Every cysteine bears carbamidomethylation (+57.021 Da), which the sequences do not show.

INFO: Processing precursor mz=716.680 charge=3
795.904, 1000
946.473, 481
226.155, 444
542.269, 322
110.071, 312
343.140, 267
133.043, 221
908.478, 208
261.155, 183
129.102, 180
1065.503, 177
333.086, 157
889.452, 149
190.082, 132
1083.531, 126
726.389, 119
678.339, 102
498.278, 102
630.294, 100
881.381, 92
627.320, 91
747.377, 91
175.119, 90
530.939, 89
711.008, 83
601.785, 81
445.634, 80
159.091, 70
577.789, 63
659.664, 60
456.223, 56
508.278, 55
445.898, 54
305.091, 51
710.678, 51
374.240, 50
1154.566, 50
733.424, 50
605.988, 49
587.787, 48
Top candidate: DGCPKPPEIAHGYVEHSVR
Assignment confidence: secure, 99%
Modifications: only the fixed ones
Chemical formula: C93H142N28O29S
Monoisotopic mass: 2147.0218 Da
Share of listed intensity explained: 79%
Backbone bonds with an ion: 13 of 18
Assignments: 175.12 y1+, 498.28 y4+, 627.32 y5+, 726.39 y6+, 889.45 y7+, 946.47 y8+, 1083.53 y9+, 542.27 y9++, 1154.57 y10+, 577.79 y10++, 747.38 y13++, 795.90 y14++, 908.48 y16++, 605.99 y16+++, 678.34 y18+++, 333.09 b3+, 881.38 b8+, 1065.50 b10+, 601.79 b11++, 630.29 b12++, 305.09 a3+, 710.68 parent-H2O+++, 711.01 parent-NH3+++, 226.16 int(PK), 508.28 int(PPEIA), 110.07 imm H, 133.04 imm C(cam)

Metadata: Derived from Homo sapiens. Sample conditions: clinical group: histologically normal; time: adult; material: esophagus; extract: SDS-PAGE gel protein fractionation; method: gel fractionation, LTQ Orbitrap Velos; fraction: 03. Fragmentation mode: HCD.